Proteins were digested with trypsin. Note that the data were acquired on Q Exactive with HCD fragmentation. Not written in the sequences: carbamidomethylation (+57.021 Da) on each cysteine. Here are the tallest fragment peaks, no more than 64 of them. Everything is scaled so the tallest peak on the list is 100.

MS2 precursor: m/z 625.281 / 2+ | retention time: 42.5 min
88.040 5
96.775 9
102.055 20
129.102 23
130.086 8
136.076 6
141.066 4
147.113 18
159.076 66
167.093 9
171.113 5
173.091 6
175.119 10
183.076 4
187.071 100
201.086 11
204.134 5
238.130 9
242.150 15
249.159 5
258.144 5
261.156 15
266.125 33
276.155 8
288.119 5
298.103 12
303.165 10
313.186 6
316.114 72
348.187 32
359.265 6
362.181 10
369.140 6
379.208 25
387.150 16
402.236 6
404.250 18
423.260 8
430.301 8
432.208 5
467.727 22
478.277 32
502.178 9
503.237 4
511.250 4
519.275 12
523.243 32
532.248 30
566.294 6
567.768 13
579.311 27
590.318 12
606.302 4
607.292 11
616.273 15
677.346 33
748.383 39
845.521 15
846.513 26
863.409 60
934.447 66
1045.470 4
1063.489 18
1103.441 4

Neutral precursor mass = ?
It comes to 1248.547 Da, via (m/z − 1.00728) × 2.

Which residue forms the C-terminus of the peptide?
Lysine, written K.

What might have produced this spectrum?
DAEAN[+0.9840]ASADKEK [secure]

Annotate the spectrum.
88.040 (a1), 102.055 (immonium E), 129.102 (y1-H2O), 130.086 (y1-NH3), 147.113 (y1), 159.076 (a2), 173.091 (int AE-CO), 183.076 (int AE-H2O), 187.071 (b2), 201.086 (int AE), 258.144 (y2-H2O), 276.155 (y2), 288.119 (a3), 298.103 (b3-H2O), 316.114 (b3), 369.140 (b4-H2O), 387.150 (b4), 404.250 (y3), 432.208 (y8²⁺), 467.727 (y9²⁺), 502.178 (b5), 519.275 (y4), 523.243 (y10-H2O²⁺), 532.248 (y10²⁺), 567.768 (y11²⁺), 590.318 (y5), 616.273 (precursor-H2O²⁺), 677.346 (y6), 748.383 (y7), 863.409 (y8), 934.447 (y9), 1045.470 (y10-H2O), 1063.489 (y10), 1103.441 (b11)

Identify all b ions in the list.
b2, b3, b4, b5 and b11.

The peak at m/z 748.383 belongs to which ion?
m/z 748.383 corresponds to y7, i.e. the last 7 residues (ASADKEK), charge 1+.

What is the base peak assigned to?
The peak at m/z 187.071 is the ion b2, which here means the first 2 residues (DA), charge 1+.

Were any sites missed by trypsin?
n = 1; after K10.